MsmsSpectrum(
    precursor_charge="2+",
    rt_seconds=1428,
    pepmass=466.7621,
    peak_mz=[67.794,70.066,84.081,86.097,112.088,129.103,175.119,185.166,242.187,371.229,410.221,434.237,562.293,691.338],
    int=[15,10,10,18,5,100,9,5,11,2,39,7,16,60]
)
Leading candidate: LKEQASTR
ID confidence: 0.99
Not ruled out: nothing close
Mods: none
Calculated monoisotopic mass: 931.5087 Da
Precursor error: +1.0 ppm
Explained intensity: 58%
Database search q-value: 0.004
From protein: histidine kinase (PP_3761, Q88GG3)
Protein positions: 828-835
Taxon: Pseudomonas putida
Matched peaks: K-NH3 immonium (84.08), L/I immonium (86.10), R-NH3 immonium (112.09), y1 (175.12), b2 (242.19), b3 (371.23), y7++ (410.22), y4 (434.24), y5 (562.29), y6 (691.34)

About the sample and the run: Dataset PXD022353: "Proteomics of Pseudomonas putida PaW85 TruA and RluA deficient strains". The sample was sourced from Pseudomonas putida KT2440. Sample conditions: strain: PaW85 (KT2440 isogenic); material: whole cells; genotype: rluA deletion; medium: M9 glucose + casamino acids; time: mid-log phase. The peptides come from proteins digested with trypsin. Spectrometer: LTQ Orbitrap XL.